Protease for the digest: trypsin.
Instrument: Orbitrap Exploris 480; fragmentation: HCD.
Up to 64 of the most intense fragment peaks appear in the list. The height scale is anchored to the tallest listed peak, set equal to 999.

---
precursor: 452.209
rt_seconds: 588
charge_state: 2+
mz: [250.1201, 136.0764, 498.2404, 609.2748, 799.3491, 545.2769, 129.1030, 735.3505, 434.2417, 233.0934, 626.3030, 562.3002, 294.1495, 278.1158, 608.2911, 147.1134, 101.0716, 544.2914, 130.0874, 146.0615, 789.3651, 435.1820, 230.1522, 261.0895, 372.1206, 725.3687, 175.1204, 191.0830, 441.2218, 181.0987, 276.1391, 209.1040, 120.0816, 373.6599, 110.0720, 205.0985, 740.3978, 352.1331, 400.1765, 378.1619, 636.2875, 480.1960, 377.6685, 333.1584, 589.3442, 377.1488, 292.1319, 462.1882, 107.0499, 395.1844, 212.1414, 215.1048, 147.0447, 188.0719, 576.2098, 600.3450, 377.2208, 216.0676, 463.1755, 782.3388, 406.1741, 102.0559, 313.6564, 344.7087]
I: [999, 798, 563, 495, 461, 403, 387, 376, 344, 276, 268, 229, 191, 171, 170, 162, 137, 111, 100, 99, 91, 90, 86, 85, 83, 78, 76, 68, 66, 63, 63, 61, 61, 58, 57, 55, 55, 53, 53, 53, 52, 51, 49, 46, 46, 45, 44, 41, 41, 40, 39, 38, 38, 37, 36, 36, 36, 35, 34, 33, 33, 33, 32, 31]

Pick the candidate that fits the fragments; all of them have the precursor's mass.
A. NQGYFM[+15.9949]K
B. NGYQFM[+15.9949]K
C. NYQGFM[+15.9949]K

Pick C, NYQGFM[+15.9949]K.

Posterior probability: 99%
Peak annotations: 101.07 [Imm-Q] | 120.08 [Imm-F] | 129.10 [y_1-H2O] | 130.09 [y_1-NH3] | 136.08 [Imm-Y] | 147.11 [y_1] | 205.10 [int(GF)] | 230.15 [y_2-CH4SO] | 250.12 [a_2] | 261.09 [b_2-NH3] | 276.14 [y_2-H2O] | 278.12 [b_2] | 292.13 [int(YQ)] | 294.15 [y_2] | 313.66 [y_5 2+] | 333.16 [int(QGF)] | 352.13 [int(GFM[+15.9949])] | 377.22 [y_3-CH4SO] | 395.18 [y_6 2+] | 406.17 [b_3] | 434.24 [y_4-CH4SO] | 441.22 [y_3] | 480.20 [int(QGFM[+15.9949])] | 498.24 [y_4] | 562.30 [y_5-CH4SO] | 609.27 [y_5-NH3] | 626.30 [y_5] | 725.37 [y_6-CH4SO] | 789.37 [y_6]